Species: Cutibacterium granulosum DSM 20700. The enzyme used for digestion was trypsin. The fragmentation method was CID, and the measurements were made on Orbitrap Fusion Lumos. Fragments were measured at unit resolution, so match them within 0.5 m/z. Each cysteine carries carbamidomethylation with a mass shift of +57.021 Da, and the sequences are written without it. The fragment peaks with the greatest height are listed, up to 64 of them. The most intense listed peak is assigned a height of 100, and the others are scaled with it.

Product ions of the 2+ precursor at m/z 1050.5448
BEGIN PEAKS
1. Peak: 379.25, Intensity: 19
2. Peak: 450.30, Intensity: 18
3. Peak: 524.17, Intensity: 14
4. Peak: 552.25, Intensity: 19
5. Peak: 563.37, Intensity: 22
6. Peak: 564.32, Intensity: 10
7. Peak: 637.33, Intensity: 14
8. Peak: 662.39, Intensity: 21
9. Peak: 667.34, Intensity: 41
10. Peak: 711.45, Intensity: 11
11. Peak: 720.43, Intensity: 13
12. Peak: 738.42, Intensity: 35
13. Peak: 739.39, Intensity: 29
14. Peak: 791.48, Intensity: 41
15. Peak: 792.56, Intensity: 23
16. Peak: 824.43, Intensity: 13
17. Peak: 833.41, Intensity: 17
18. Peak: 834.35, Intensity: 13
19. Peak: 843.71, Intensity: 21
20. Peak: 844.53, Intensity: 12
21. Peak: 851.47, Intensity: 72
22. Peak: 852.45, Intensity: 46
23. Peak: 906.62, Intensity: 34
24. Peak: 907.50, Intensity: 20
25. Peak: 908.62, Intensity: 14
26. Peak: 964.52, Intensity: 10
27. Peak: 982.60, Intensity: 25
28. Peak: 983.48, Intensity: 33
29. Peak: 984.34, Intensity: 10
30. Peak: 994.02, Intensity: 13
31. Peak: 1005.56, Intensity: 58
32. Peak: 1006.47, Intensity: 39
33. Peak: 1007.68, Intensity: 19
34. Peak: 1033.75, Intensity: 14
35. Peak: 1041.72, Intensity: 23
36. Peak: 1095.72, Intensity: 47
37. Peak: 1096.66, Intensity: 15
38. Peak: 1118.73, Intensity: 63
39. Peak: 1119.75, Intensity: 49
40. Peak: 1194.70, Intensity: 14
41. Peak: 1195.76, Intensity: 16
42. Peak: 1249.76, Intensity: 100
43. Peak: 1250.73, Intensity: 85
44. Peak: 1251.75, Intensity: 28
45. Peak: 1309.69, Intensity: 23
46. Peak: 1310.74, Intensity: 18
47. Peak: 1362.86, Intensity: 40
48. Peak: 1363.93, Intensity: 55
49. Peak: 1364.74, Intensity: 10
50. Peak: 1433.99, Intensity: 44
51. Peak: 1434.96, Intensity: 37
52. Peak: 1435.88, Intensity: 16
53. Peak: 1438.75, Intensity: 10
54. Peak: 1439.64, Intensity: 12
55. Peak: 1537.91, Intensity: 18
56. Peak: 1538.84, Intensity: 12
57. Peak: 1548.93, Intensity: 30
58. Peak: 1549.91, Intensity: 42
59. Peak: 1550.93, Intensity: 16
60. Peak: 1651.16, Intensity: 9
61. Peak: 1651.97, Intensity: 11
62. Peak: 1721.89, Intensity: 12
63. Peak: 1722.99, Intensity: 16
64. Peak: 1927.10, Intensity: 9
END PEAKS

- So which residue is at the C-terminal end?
  Arginine, symbol R.

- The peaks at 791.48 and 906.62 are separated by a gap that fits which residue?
  Observed 115.14, residue mass 115.03, matched to aspartate (D).

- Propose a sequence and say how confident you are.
  1. LTAEHDAIMIVDEVLAGFR: 0.99

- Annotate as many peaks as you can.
  379.25: y3
450.30: y4
563.37: y5
662.39: y6
791.48: y7
906.62: y8
1005.56: y9
1118.73: y10
1249.76: y11
1362.86: y12
1433.99: y13
1548.93: y14
843.71: y15²⁺
994.02: y18²⁺
552.25: b5
667.34: b6
738.42: b7
851.47: b8
982.60: b9
1095.72: b10
1194.70: b11
1309.69: b12
1438.75: b13
1537.91: b14
1651.16: b15
1721.89: b16
720.43: b7-H2O
833.41: b8-H2O
964.52: b9-H2O
1041.72: prec-H2O²⁺
564.32: y5 iso1
792.56: y7 iso1
852.45: b8 iso1
907.50: y8 iso1
1006.47: y9 iso1
1096.66: b10 iso1
1119.75: y10 iso1
1250.73: y11 iso1
1310.74: b12 iso1
1434.96: y13 iso1
1538.84: b14 iso1
1651.97: b15 iso1

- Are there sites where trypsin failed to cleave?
  The peptide contains none.

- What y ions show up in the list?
  y3, y4, y5, y6, y7, y8, y9, y10, y11, y12, y13, y14, y15 and y18.

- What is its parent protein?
  Glutamate-1-semialdehyde 2,1-aminomutase (hemL, A0A9X5R4G7), residues 226 to 244 (shared; other genes: 1).